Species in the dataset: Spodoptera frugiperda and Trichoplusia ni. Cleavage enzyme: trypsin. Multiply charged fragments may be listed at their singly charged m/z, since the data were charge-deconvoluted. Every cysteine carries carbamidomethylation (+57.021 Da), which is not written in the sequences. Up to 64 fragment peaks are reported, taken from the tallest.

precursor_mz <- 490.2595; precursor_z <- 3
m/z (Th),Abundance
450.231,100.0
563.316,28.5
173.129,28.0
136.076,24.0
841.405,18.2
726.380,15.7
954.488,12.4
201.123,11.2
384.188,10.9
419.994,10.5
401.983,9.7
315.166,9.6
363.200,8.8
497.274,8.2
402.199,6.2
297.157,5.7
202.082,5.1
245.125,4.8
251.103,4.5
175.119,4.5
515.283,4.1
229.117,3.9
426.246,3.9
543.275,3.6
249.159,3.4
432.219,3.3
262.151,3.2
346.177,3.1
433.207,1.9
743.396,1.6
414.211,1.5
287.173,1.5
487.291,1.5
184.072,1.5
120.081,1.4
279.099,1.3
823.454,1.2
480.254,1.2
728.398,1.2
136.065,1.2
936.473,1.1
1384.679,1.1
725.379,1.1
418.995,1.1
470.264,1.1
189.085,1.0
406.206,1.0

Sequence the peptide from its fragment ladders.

Precursor m/z 490.2595 at 3+ works out to 1467.757 Da neutral mass.

Reading the y ions from the C-terminus, with water plus a proton (19.018) as the start:
y1 175.119: +156.101 = R
y2 262.151: +87.032 = S
y3 363.200: +101.049 = T
y4 450.231: +87.031 = S
y5 563.316: +113.085 = L/I
y6 726.380: +163.064 = Y
y7 841.405: +115.025 = D
y8 954.488: +113.083 = L/I
Subtracting the last y ion from MH+: 514.28 = an unresolved gap

b fragments, read from the N-terminus, starting with one proton (1.007):
b2 201.123: +200.116 = a gap (could be L/I + S, or T + V, in either order)
b3 315.166: +114.043 = N
b4 402.199: +87.033 = S
b5 515.283: +113.084 = L/I
b7 743.396: +228.113 = a gap (could be D + L/I, or E + V, or M + P, in either order)

Sequence with mass gaps: <200.116>NSLLDYLSTSR. Any L could be I.

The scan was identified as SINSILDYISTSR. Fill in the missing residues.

The gap of 200.116 is SI, calculated 200.116.
Calculated mass 1467.757 Da; observed 1467.757 Da.

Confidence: 99%
What each peak is: 175.119 is y1, 262.151 is y2, 363.200 is y3, 450.231 is y4, 563.316 is y5, 726.380 is y6, 841.405 is y7, 954.488 is y8, 201.123 is b2, 315.166 is b3, 402.199 is b4, 515.283 is b5, 743.396 is b7, 245.125 is y2-NH3, 346.177 is y3-NH3, 432.219 is y4-H2O, 433.207 is y4-NH3, 936.473 is y8-H2O, 297.157 is b3-H2O, 384.188 is b4-H2O, 497.274 is b5-H2O, 725.379 is b7-H2O, 173.129 is a2, 287.173 is a3, 487.291 is a5, 184.072 is int NS-H2O, 189.085 is int ST, 202.082 is int NS, 229.117 is int LD, 251.103 is int DY-CO, 279.099 is int DY, 136.076 is imm Y